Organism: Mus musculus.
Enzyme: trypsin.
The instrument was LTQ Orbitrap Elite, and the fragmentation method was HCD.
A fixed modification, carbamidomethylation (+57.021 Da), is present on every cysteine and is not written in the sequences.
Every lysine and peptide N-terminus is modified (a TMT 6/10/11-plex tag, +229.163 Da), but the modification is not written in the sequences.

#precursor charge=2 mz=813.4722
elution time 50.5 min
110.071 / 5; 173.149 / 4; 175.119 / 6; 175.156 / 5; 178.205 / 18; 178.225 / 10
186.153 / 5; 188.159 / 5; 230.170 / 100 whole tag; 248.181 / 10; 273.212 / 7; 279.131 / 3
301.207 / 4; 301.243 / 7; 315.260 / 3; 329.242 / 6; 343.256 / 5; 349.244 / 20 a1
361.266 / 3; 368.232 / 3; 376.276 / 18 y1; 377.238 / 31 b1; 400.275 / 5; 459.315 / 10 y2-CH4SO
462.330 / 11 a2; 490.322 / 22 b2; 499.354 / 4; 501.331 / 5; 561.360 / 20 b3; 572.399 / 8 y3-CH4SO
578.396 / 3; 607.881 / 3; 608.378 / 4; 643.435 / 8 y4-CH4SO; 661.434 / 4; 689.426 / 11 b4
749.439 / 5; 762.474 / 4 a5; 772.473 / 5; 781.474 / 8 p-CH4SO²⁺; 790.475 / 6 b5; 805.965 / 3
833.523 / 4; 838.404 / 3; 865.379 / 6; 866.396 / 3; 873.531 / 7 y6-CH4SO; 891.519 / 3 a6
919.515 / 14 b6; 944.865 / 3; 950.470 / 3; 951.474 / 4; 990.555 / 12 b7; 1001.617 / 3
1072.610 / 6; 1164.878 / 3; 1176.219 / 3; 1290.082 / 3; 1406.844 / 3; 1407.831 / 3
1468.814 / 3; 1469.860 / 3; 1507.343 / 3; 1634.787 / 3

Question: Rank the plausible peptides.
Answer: FLAQTEALM(ox)K - 99%

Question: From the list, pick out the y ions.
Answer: y1.